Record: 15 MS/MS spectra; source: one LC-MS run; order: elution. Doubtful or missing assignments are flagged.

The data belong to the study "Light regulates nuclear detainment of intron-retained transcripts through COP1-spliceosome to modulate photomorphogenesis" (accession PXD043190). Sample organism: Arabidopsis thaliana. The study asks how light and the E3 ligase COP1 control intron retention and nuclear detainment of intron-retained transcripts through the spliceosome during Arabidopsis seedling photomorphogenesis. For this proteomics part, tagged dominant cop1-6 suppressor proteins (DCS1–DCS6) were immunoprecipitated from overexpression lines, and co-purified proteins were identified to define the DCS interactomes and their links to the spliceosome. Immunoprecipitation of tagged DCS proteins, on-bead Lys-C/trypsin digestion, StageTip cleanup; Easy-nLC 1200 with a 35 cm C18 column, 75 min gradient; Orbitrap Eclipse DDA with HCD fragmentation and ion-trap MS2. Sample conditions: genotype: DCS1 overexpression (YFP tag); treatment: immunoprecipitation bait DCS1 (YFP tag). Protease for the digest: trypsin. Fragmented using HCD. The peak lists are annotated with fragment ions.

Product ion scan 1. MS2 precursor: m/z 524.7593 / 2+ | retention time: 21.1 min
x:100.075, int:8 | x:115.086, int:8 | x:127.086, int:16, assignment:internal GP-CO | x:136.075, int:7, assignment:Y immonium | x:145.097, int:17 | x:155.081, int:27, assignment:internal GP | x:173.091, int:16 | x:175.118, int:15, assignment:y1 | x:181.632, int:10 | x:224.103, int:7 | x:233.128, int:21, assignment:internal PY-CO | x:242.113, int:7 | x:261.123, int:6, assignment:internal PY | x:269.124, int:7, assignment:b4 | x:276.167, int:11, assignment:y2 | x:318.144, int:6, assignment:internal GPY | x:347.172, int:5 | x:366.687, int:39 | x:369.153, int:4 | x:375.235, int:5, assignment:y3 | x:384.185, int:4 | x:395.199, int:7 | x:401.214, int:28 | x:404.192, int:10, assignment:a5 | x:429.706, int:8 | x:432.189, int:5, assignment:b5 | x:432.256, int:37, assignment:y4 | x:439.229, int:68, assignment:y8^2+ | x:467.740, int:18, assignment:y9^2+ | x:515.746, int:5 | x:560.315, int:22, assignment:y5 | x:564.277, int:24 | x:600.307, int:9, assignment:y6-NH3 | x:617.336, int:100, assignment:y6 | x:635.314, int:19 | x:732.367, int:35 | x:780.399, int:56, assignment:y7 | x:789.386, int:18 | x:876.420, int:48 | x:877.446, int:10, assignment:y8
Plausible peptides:
  GGGPYGQGVTR: 99%
PTMs: none
Precursor error: -5.4 ppm
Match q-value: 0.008
Further peaks fit a co-eluting peptide: ATSGPAYPER (2+, m/z 524.76): b2 = 173.09; y3 = 401.21; y4 = 564.28; y5 = 635.31; y6 = 732.37; y7 = 789.39; y8 = 876.42

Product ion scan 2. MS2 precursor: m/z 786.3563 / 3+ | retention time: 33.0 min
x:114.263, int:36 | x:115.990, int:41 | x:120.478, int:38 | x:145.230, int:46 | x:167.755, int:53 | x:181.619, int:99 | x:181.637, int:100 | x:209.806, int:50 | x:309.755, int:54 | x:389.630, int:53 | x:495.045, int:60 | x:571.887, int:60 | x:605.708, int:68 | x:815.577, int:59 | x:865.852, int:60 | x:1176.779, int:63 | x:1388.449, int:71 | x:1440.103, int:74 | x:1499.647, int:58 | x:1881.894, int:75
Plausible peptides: unknown

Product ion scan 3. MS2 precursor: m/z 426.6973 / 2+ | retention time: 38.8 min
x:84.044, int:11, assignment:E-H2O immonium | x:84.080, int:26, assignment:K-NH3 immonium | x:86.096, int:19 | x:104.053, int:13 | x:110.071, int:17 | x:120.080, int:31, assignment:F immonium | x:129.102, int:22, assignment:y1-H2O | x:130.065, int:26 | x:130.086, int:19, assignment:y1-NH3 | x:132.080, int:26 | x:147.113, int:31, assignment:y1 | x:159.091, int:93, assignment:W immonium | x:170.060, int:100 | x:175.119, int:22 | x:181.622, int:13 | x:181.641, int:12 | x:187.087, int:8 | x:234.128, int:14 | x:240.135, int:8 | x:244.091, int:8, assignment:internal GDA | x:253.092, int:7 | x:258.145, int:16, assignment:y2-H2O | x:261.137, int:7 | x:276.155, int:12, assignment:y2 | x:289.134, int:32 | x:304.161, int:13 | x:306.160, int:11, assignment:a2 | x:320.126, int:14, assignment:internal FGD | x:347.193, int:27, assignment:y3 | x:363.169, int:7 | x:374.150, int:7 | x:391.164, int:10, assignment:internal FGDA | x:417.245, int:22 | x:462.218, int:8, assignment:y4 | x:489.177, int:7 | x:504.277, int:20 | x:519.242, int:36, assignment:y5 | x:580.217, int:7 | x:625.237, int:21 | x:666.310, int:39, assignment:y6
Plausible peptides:
  WFGDAEK: 95%
PTMs: none
Precursor error: -1.5 ppm
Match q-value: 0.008

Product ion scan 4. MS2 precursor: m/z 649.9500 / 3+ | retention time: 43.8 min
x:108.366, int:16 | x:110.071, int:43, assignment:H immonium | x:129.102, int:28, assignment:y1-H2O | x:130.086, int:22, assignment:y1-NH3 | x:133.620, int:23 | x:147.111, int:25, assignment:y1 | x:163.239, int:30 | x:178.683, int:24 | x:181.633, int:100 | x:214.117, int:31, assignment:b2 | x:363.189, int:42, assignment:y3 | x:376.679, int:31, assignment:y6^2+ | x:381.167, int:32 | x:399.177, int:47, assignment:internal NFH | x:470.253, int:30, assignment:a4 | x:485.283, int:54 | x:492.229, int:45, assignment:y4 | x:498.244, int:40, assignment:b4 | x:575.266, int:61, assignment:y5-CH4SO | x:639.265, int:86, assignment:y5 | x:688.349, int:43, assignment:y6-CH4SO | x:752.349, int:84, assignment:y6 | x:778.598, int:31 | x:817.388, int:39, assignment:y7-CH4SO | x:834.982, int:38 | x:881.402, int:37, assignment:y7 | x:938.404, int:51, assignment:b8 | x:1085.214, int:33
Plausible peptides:
  VNFHPNDNEELM[Oxidation]ETDK: 99%
PTMs: oxidation on M12
Precursor error: -1.8 ppm
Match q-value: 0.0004

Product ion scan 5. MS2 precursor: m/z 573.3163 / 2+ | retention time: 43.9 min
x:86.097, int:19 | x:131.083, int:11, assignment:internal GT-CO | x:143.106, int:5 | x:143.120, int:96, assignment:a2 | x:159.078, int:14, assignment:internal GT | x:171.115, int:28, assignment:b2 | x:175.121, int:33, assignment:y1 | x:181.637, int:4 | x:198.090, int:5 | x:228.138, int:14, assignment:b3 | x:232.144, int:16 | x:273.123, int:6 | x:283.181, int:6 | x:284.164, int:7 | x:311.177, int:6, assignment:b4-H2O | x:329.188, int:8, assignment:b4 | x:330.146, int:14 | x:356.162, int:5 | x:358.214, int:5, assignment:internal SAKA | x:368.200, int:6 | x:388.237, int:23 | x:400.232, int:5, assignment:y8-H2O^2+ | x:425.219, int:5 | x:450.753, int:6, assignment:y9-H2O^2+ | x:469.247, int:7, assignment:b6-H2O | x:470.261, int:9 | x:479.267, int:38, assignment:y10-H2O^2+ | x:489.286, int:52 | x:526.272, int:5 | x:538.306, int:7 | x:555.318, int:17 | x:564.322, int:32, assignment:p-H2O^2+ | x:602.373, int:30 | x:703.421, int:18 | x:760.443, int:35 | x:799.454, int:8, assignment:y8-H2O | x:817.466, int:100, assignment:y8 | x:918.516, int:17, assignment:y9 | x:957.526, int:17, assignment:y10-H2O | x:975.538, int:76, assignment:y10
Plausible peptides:
  VAGTSAKASTPR: 75%

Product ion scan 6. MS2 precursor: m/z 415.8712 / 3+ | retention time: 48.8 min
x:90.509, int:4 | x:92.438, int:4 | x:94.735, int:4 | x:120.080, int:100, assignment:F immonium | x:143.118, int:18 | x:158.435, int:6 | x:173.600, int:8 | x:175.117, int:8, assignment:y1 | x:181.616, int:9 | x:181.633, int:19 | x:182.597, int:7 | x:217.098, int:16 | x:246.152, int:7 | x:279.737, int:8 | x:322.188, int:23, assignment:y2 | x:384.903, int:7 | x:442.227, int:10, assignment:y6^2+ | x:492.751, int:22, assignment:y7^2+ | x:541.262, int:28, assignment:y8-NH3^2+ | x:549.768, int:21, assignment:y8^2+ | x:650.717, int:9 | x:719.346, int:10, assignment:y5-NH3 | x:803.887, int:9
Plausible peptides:
  FNTFREEFR: 95%
PTMs: none
Precursor error: -1.6 ppm
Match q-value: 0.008

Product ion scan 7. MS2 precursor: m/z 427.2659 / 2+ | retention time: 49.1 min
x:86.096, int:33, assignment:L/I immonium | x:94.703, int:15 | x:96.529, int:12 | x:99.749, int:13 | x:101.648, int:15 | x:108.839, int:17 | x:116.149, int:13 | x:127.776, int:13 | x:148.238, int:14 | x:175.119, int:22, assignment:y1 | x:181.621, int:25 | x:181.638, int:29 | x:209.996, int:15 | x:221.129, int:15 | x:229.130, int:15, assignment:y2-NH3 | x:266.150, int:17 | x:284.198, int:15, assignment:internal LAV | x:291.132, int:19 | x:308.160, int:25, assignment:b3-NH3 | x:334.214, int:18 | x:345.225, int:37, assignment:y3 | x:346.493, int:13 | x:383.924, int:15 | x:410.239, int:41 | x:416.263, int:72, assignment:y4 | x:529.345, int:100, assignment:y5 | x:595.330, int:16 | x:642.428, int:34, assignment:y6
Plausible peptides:
  NPLLAVAR: 95%
PTMs: none
Precursor error: -1.0 ppm
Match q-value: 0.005

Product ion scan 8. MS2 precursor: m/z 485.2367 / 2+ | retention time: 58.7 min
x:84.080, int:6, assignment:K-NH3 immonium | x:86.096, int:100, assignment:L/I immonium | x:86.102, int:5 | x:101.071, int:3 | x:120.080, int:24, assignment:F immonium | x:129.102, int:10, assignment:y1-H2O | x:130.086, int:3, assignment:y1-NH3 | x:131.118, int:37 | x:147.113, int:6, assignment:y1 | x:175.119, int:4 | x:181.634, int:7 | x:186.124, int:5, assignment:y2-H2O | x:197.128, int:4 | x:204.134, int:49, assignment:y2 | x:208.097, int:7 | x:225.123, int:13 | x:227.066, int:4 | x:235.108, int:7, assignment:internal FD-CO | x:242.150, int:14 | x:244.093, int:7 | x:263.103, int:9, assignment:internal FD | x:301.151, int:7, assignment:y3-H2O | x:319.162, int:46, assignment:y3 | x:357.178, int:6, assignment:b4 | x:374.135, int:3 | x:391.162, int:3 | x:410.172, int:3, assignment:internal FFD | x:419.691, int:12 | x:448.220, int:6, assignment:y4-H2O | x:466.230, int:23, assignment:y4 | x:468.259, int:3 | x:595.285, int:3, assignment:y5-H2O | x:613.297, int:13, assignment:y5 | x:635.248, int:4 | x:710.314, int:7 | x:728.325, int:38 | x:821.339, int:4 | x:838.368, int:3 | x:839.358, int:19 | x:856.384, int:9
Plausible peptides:
  GIDAFFDGK: 50%
  GIADFFDGK: 35%

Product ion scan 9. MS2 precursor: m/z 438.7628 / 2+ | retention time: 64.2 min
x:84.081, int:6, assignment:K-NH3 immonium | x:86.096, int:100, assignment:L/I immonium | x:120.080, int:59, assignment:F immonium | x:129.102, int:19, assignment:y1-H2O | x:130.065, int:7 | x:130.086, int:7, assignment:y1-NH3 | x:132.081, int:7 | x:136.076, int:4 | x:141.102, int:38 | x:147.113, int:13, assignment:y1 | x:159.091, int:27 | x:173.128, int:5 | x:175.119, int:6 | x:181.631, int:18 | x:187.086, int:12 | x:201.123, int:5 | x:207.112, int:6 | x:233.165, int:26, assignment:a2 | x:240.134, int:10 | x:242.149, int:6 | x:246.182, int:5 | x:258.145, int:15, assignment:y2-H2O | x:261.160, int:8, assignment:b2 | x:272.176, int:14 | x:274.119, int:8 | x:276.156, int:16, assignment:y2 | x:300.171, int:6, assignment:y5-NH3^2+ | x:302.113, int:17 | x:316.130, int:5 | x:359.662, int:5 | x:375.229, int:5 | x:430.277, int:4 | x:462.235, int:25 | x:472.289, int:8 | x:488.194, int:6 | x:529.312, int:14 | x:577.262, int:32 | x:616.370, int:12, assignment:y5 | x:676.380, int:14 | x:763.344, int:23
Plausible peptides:
  LFLNLEK: 35%

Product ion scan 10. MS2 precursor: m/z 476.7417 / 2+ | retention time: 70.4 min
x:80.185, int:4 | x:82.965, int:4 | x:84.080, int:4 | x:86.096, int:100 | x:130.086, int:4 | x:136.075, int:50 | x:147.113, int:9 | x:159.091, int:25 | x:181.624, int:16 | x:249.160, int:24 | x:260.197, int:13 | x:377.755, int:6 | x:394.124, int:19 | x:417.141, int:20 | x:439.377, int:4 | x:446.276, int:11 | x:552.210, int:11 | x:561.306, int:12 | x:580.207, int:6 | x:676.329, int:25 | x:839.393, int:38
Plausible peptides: unknown

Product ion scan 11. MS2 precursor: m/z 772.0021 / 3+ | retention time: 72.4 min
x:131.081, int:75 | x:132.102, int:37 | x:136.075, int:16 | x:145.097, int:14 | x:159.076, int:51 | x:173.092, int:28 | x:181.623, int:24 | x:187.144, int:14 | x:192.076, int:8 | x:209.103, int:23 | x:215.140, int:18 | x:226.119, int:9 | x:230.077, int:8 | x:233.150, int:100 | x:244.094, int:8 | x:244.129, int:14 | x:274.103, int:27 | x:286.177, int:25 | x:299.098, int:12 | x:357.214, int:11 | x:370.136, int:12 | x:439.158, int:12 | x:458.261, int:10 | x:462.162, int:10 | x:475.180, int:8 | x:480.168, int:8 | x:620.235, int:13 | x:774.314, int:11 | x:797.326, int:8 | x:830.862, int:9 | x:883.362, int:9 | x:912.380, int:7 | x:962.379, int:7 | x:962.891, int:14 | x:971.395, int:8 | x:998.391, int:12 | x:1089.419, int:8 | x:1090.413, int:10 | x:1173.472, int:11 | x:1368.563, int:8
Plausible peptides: unassigned

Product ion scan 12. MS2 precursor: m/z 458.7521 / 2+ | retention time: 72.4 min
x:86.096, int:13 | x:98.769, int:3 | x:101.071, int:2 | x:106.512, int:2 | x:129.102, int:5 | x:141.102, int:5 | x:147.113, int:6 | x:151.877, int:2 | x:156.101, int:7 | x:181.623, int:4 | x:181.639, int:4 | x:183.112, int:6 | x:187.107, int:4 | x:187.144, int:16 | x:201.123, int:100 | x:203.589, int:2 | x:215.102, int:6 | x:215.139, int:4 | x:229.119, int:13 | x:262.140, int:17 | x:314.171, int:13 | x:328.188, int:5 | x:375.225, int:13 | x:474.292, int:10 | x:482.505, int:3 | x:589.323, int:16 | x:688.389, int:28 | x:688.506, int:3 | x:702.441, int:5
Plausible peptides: unassigned

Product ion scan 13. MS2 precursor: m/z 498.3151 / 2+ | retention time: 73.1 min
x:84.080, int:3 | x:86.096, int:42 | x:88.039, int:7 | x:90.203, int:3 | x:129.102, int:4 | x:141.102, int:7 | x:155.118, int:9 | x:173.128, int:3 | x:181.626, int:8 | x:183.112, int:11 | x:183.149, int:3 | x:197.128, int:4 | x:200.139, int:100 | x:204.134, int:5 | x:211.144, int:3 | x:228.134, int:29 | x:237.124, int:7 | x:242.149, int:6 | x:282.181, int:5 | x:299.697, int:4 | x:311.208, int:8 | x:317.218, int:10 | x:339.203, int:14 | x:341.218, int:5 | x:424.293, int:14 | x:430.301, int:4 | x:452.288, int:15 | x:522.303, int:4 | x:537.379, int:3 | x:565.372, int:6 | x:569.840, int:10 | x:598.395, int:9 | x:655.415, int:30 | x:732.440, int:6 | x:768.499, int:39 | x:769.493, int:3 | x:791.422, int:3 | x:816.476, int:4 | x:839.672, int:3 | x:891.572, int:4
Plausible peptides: no confident match

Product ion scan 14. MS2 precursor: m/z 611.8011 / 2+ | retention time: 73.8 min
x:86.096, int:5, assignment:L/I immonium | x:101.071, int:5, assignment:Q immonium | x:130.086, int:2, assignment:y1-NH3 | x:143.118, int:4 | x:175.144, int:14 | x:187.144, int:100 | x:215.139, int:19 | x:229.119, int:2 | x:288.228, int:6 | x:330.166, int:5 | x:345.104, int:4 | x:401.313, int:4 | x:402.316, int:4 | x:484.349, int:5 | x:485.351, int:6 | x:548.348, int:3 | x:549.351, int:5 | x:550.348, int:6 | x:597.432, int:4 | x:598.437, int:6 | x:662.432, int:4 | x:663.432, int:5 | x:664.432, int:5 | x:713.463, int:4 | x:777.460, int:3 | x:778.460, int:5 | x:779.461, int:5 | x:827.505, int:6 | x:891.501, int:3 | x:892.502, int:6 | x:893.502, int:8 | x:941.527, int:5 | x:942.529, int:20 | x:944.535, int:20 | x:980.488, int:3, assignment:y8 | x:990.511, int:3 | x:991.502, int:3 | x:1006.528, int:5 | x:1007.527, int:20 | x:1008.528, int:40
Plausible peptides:
  NQEELDSIFK: 50%

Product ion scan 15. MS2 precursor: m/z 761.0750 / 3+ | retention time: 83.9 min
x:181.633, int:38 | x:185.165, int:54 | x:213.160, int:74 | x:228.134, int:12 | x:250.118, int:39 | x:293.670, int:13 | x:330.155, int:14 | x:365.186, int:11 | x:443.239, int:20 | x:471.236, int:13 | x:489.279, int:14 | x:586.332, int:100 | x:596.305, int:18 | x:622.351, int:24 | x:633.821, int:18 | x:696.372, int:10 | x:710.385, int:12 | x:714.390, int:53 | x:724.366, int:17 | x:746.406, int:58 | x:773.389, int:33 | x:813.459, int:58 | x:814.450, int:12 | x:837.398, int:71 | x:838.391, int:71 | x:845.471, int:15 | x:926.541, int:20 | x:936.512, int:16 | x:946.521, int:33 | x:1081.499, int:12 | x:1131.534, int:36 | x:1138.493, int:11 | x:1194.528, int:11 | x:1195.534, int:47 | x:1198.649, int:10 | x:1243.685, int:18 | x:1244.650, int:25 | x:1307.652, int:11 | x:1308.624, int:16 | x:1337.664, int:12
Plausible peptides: no peptide assigned